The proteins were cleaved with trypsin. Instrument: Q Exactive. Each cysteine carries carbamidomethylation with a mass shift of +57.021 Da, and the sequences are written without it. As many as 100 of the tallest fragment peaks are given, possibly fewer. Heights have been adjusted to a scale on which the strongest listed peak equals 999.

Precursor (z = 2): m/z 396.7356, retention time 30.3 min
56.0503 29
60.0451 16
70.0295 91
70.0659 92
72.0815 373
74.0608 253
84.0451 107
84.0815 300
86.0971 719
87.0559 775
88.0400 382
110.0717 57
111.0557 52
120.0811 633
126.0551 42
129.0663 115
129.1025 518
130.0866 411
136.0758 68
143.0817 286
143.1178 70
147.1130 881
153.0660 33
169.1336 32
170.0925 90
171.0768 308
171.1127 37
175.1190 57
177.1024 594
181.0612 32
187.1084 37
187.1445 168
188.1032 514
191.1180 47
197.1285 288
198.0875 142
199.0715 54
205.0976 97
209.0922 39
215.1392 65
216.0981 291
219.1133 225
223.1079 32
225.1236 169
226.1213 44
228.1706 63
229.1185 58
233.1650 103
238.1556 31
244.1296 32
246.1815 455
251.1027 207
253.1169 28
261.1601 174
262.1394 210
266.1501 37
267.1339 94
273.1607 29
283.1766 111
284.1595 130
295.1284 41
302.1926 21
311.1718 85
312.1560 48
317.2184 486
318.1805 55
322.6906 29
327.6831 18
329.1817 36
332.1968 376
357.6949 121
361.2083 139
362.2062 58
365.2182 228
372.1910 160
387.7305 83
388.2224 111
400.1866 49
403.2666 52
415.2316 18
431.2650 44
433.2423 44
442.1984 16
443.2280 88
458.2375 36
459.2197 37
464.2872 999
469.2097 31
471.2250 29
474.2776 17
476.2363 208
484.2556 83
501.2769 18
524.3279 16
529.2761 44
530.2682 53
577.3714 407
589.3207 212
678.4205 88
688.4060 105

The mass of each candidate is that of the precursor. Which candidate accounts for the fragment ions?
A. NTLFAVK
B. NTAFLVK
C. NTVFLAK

Choice A (NTLFAVK). b and y ions matched to peaks: 8 for A, 5 for B and 4 for C.

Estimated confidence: near certain, 99%
Annotation: 72.0815 immonium V, 74.0608 immonium T, 84.0815 immonium K-NH3, 86.0971 immonium L/I, 87.0559 a1, 120.0811 immonium F, 129.1025 y1-H2O, 130.0866 y1-NH3, 143.1178 AV-CO internal, 147.1130 y1, 171.1127 AV internal, 187.1445 TL-CO internal, 188.1032 a2, 191.1180 FA-CO internal, 197.1285 TL-H2O internal, 198.0875 b2-H2O, 199.0715 b2-NH3, 215.1392 TL internal, 216.0981 b2, 219.1133 FA internal, 228.1706 y2-H2O, 233.1650 LF-CO internal, 246.1815 y2, 261.1601 LF internal, 311.1718 b3-H2O, 312.1560 b3-NH3, 317.2184 y3, 329.1817 b3, 332.1968 LFA internal, 362.2062 TLF internal, 387.7305 precursor-H2O 2+, 388.2224 precursor-NH3 2+, 431.2650 LFAV internal, 433.2423 TLFA internal, 458.2375 b4-H2O, 459.2197 b4-NH3, 464.2872 y4, 529.2761 b5-H2O, 577.3714 y5, 678.4205 y6
Further peaks fit a co-eluting peptide: GFIDVDK (2+, m/z 397.21): 205.0976 b2, 262.1394 y2, 318.1805 b3, 361.2083 y3, 476.2363 y4, 589.3207 y5